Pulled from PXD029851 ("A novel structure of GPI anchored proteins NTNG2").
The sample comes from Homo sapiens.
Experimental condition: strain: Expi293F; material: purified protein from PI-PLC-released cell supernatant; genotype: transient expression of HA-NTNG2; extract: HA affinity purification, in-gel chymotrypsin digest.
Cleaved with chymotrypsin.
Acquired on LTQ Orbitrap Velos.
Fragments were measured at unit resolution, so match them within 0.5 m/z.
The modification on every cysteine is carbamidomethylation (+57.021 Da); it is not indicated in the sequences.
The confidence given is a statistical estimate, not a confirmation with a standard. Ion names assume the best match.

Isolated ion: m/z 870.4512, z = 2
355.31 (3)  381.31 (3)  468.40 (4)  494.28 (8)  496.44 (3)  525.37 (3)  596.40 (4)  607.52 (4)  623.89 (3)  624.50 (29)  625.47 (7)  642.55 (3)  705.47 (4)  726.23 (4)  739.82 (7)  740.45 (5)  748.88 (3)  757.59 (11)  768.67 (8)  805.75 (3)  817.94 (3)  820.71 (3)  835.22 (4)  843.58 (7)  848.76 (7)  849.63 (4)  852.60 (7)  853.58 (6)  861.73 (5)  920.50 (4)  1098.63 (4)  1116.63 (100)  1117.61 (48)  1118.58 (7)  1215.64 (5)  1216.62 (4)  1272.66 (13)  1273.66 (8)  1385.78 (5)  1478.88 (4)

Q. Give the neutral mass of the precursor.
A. That works out to 1738.888 Da: (m/z − 1.00728) × 2.

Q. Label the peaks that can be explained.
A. y10 1116.63 | y10 M+1 1117.61 | b6 624.50 | y12 1272.66 | y14^2 757.59 | b15^2 768.67 | y12 M+1 1273.66 | b6 M+1 625.47 | prec-18^2 861.73 | y13 1385.78 | y11 1215.64 | a6 596.40 | y8 920.50 | b6-17 607.52 | y10-18 1098.63 | b4 468.40 | y11 M+1 1216.62 | b14 1478.88 | b8 820.71 | b5 525.37 | b3 355.31

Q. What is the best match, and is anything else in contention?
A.
1) LLQLGVPVNDKDDAGW: 99%

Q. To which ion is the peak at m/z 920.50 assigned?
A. m/z 920.50 corresponds to y8, i.e. the last 8 residues (NDKDDAGW), charge 1+.

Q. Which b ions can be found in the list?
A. b3, b4, b5, b6, b8, b14 and b15.

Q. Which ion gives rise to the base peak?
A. It is y10 at m/z 1116.63: the last 10 residues (PVNDKDDAGW), charge 1+.